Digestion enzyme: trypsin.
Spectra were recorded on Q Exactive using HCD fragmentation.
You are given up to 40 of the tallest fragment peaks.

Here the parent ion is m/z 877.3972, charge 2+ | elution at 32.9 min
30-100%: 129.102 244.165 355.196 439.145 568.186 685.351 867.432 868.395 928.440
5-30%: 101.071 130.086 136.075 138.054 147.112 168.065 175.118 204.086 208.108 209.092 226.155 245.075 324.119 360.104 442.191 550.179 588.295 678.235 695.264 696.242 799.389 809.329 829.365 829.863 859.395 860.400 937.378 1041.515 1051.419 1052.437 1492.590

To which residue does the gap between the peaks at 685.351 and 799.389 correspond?
They sit 114.038 apart, and that matches asparagine (N) (residue mass 114.043).

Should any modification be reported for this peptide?
Negative.

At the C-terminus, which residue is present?
Lysine, K.

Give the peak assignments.
147.112 -> y1+ +K; 244.165 -> y2+ +P; 588.295 -> y5+ +SQE; 685.351 -> y6+ +P; 799.389 -> y7+ +N; 928.440 -> y8+ +E; 1041.515 -> y9+ +L; 129.102 -> y1-H2O+; 130.086 -> y1-NH3+; 226.155 -> y2-H2O+; 355.196 -> y3-H2O+; 208.108 -> b2-H2O+; 209.092 -> b2-NH3+; 324.119 -> b3-NH3+; 439.145 -> b4-NH3+; 568.186 -> b5-NH3+; 695.264 -> b6-H2O+; 696.242 -> b6-NH3+; 809.329 -> b7-NH3+; 937.378 -> b8-H2O+; 1051.419 -> b9-H2O+; 101.071 -> a1+; 868.395 -> p-H2O++; 245.075 -> int. DE; 360.104 -> int. DDE; 442.191 -> int. PSQE

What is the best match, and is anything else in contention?
QPDDEQLENPSQEPK
Confidence: 99%

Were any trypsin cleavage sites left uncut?
Count: 0.